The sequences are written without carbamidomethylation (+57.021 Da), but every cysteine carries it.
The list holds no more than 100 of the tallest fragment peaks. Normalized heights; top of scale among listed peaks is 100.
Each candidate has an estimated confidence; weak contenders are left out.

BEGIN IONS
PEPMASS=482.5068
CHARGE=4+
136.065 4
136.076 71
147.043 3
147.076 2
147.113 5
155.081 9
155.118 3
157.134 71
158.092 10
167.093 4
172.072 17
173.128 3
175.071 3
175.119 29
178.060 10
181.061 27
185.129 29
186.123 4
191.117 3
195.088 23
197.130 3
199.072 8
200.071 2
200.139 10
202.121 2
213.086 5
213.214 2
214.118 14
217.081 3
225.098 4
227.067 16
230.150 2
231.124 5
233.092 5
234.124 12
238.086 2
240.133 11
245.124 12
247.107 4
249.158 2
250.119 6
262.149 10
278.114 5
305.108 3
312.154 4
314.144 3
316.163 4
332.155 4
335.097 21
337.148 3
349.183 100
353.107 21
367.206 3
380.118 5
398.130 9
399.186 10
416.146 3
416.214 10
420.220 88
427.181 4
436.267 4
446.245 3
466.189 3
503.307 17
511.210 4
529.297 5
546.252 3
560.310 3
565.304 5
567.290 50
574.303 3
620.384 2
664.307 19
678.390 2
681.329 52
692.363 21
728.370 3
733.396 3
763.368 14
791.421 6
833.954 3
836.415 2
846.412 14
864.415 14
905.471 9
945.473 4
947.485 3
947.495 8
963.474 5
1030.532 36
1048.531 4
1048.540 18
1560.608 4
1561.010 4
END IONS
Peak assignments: y1 (175.12) | y2 (262.15) | y3 (349.18) | y4 (420.22) | y5 (567.29) | y6 (681.33) | y15 2+ (836.42) | b2 (185.13) | b7 (733.40) | b7 2+ (367.21) | b9 (947.50) | b10 (1048.54) | b11 2+ (574.30) | y1-NH3 (158.09) | y2-NH3 (245.12) | y3-NH3 (332.16) | y6-NH3 (664.31) | y7-NH3 (763.37) | y9-NH3 (963.47) | b5-H2O (503.31) | b10-H2O (1030.53) | b11-H2O 2+ (565.30) | a2 (157.13) | int SS-CO (147.08) | int SS (175.07) | int VN-CO (186.12) | int DT-H2O (199.07) | int AK (200.14) | int PD (213.09) | int VN (214.12) | int DT (217.08) | int PDV (312.15) | int PDVD (427.18)
Rank 1: AIAKHPDVDTVVNFASSR, 0.99
Elemental formula: C84H135N25O27; Mass error: +1.1 ppm; Share of listed intensity explained: 58%; Backbone bonds with an ion: 12 of 17; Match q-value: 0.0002; Species: Verticillium dahliae

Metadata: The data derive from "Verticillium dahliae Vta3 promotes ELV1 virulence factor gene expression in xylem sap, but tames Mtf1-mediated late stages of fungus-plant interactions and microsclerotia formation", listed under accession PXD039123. Sample from Verticillium dahliae JR2. Conditions of this sample: strain: JR2; material: mycelium; medium: potato dextrose medium; time: 5 days growth; extract: GFP-Trap pull-down eluate. Enzymatic digestion was performed using trypsin. These spectra were measured on Q Exactive HF. Fragment peaks have been charge-reduced to 1+ wherever their charge could be determined.